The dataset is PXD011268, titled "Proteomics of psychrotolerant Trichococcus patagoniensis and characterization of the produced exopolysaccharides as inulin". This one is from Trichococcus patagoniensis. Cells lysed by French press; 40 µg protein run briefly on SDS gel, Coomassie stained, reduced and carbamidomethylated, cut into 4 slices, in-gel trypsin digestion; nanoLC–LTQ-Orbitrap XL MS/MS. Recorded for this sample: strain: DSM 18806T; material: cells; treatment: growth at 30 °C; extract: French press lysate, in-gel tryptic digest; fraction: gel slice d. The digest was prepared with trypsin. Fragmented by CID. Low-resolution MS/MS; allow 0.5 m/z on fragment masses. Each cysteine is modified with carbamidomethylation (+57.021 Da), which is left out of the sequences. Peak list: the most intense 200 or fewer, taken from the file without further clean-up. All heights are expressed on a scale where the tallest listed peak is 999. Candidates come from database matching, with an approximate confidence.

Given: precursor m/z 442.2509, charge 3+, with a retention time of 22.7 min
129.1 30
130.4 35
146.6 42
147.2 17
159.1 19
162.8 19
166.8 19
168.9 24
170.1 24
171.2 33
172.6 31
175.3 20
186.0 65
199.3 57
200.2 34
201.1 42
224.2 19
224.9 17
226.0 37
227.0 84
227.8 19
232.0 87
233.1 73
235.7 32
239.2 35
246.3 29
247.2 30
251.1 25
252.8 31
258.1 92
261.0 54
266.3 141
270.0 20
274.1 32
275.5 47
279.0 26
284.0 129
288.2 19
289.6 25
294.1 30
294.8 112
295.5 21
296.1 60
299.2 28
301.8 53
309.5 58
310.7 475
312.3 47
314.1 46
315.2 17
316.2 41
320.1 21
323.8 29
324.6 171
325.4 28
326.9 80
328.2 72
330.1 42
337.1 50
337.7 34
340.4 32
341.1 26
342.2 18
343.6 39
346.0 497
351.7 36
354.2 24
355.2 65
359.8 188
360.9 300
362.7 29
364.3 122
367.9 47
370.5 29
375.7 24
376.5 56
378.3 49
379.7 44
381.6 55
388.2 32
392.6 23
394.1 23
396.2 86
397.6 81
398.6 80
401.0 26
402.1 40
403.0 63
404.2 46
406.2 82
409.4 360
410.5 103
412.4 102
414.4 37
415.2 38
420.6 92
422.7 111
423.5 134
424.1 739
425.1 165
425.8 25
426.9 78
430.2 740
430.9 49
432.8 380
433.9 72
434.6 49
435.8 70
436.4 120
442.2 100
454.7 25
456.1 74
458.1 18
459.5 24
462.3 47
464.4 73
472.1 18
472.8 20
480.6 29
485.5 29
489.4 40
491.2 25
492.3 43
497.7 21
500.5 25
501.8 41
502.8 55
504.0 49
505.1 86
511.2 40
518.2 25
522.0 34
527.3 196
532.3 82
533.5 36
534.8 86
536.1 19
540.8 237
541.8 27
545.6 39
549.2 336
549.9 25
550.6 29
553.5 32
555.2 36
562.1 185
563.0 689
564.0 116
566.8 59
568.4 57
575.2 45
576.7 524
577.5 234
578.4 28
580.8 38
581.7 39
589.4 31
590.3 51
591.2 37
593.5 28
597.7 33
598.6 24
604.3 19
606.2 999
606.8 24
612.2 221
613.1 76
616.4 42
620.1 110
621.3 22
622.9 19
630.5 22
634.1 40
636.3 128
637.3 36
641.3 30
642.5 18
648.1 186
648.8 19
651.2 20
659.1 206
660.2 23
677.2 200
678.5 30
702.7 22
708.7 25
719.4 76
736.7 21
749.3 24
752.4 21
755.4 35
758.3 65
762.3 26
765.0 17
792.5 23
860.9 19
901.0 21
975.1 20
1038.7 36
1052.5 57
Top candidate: LLHGQVATTWAK, near certain
PTMs: none; Chemical formula: C61H97N17O16; Mass error: +0.7 ppm; Intensity explained: 18%; Cleavages seen: 5 of 11; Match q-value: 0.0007; From protein: PTS system mannose-specific EIIAB component (C8U37_10881, A0A2T5IL11); Species: Trichococcus patagoniensis; Measured neutral mass: 1323.731 Da; Residues whose order the peaks leave open: H3-Q5, T9-K12
Peaks accounted for: y5 (606.2); b3-H2O (346.0); b5 (549.2); y10-H2O^2 (540.8); y6 (677.2); b6 (648.1); b6^2 (324.6); precursor-H2O^3 (436.4); y4 (505.1); b2 (227.0)